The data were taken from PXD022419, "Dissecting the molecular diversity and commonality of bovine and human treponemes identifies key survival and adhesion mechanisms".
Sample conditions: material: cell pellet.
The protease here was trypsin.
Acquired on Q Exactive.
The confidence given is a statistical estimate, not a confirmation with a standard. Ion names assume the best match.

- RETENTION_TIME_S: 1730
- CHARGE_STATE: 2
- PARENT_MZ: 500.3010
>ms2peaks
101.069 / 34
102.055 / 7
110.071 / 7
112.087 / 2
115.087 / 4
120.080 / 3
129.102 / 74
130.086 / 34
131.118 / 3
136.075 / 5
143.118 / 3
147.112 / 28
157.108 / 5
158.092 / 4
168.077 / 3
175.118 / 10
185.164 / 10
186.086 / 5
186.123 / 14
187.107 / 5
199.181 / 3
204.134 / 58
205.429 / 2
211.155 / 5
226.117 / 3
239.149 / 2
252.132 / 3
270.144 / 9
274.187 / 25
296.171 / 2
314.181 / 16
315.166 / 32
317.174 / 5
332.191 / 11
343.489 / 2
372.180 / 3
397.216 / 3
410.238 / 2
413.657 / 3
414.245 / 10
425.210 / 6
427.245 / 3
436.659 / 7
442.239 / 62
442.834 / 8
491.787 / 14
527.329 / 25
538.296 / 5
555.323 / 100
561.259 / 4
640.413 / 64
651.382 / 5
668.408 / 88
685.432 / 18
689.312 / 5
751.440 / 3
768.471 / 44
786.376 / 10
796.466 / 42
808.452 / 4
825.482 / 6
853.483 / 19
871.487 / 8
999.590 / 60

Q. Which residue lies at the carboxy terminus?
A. Residue: lysine (K).

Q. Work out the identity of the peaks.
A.
  147.11 y1
  204.13 y2
  332.19 y3
  442.24 b4
  555.32 b5
  668.41 b6
  796.47 b7
  853.48 b8
  427.25 b8²⁺
  129.10 y1-H2O
  130.09 y1-NH3
  186.12 y2-H2O
  187.11 y2-NH3
  314.18 y3-H2O
  315.17 y3-NH3
  825.48 y8-H2O
  239.15 b2-NH3
  296.17 b3-NH3
  425.21 b4-NH3
  538.30 b5-NH3
  651.38 b6-NH3
  414.25 a4
  527.33 a5
  640.41 a6
  768.47 a7
  491.79 parent-NH3²⁺
  999.59 parent
  158.09 internal QG-CO
  186.09 internal QG
  101.07 immonium Q
  102.06 immonium E
  112.09 immonium R-NH3

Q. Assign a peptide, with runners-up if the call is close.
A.
#1 RVGELLQGK	firm

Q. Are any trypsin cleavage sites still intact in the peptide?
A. The peptide has 1, after R1.

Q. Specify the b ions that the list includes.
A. b4, b5, b6, b7 and b8.

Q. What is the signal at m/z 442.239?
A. It is b4 at m/z 442.239: the first 4 residues (RVGE), charge 1+.